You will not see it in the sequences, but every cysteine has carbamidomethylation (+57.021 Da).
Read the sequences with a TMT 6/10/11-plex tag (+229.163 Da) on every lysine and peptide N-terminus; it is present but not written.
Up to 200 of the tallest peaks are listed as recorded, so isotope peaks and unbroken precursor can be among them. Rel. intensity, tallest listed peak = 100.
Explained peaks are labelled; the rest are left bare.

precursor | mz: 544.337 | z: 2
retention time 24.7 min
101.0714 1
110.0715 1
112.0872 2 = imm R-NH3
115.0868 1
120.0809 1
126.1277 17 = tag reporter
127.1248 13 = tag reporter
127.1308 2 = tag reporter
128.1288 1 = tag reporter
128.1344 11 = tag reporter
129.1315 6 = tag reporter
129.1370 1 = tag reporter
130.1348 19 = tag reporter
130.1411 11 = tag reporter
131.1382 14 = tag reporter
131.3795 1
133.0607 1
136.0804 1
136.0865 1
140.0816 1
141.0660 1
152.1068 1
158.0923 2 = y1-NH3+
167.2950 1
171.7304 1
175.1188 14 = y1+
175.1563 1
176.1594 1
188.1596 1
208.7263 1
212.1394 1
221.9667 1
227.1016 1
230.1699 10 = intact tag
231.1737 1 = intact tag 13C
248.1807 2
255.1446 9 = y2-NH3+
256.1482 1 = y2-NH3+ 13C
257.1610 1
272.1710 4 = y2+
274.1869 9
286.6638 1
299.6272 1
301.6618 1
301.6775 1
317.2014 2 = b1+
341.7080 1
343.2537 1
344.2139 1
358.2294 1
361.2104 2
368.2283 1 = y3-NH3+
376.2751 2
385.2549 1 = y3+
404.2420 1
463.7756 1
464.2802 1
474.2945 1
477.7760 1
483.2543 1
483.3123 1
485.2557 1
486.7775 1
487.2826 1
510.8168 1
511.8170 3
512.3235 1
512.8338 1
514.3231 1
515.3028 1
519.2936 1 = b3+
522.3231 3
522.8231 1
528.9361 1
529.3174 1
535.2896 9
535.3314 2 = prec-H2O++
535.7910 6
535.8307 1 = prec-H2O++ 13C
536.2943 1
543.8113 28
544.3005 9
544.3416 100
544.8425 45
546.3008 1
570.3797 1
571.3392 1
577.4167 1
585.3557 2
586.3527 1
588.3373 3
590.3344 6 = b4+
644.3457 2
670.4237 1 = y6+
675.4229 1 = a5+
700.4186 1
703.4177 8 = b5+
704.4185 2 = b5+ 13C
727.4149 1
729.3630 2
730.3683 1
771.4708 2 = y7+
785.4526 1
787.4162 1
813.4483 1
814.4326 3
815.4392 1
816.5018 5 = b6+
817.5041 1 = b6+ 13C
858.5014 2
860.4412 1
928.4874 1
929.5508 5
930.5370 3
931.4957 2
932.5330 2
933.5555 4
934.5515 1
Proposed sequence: STTAILPR
Certainty: almost certain, 99%
Other contenders: none close
Modified residues: only the fixed ones
Monoisotopic mass: 1086.6600 Da
Explained intensity: 36%
Cleavages seen: 7 of 7
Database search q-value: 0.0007
Observed mass: 1086.659 Da
Order not fixed by the main ion series: none

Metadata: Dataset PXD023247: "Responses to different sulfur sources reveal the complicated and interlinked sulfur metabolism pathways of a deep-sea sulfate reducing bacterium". Organism of origin: Oceanidesulfovibrio marinus. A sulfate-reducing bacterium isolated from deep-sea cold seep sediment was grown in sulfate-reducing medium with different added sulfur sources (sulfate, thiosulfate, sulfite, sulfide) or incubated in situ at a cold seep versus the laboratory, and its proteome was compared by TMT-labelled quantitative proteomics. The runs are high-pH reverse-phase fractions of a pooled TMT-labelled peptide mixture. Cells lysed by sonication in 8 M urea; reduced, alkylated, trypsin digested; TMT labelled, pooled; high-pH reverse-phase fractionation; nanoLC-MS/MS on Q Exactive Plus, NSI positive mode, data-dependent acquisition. Recorded for this sample: run type: fraction series; strain: CS1; material: cells. The protein sample was treated with trypsin for digestion. The instrument in this experiment was Q Exactive Plus; ions were fragmented by HCD.